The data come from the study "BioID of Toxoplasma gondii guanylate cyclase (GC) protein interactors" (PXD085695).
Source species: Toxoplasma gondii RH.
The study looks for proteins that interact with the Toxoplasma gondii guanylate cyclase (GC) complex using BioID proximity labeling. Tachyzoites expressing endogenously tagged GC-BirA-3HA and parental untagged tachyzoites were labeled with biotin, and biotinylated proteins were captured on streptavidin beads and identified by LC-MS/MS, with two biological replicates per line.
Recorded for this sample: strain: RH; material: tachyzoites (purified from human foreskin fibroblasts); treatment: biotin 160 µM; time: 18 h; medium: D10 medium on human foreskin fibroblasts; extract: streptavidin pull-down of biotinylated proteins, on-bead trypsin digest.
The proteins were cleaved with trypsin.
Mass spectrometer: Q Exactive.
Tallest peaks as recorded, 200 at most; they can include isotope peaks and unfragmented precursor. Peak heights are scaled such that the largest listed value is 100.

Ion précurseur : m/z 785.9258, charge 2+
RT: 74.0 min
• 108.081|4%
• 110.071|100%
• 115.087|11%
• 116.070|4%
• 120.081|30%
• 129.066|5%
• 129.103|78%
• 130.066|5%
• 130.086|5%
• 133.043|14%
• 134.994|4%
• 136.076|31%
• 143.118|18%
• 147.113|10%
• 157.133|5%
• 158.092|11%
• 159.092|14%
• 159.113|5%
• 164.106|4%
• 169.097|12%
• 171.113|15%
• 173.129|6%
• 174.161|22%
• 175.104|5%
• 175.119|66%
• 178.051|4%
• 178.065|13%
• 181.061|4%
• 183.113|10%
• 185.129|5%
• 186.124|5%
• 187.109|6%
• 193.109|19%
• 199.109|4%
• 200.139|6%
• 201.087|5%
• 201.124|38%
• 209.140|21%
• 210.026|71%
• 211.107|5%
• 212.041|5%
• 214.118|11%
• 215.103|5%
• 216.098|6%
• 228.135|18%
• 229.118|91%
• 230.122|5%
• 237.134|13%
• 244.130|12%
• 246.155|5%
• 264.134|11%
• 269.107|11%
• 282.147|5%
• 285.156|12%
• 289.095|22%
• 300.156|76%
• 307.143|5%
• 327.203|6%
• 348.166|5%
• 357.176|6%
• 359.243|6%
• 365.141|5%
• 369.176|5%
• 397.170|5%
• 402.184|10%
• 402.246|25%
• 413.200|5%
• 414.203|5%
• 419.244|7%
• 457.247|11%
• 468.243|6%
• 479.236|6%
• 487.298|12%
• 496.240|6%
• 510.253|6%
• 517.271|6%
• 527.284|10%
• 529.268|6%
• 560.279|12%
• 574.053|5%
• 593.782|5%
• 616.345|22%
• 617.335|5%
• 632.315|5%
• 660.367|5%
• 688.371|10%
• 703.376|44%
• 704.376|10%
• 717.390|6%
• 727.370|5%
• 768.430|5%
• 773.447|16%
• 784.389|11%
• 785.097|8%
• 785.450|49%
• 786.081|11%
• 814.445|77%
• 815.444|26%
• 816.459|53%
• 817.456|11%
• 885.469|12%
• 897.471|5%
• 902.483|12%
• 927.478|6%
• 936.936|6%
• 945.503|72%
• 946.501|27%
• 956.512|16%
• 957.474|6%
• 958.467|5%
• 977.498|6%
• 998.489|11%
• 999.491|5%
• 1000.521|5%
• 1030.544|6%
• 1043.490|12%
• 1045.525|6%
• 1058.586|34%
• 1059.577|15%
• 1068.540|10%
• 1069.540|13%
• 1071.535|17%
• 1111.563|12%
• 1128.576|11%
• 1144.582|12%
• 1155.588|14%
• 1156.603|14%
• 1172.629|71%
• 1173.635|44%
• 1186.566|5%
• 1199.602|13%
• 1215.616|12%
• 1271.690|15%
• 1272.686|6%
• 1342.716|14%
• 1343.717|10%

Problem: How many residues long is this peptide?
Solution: The peptide is 14 residues long.

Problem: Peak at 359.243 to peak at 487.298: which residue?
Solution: The gap comes to 128.055. The residue that fits is glutamine (Q), residue mass 128.059.

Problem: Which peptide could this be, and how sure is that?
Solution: VEAVNLELSEQALR
Assignment confidence: 99%

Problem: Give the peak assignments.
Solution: 158.092 y1-NH3; 175.119 y1; 201.124 a2; 211.107 b2-H2O; 229.118 b2; 230.122 b2 M+1; 282.147 b3-H2O; 285.156 internal-AVN; 300.156 b3; 327.203 internal-VNL; 357.176 internal-NLE; 359.243 y3; 487.298 y4; 496.240 b5-NH3; 616.345 y5; 703.376 y6; 704.376 y6 M+1; 816.459 y7; 817.456 y7 M+1; 945.503 y8; 946.501 y8 M+1; 1058.586 y9; 1172.629 y10; 1173.635 y10 M+1; 1271.690 y11; 1272.686 y11 M+1

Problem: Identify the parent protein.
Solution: P-type sodium-transporting ATPase4 (ATP4, B9QMJ0), residues 756 to 769.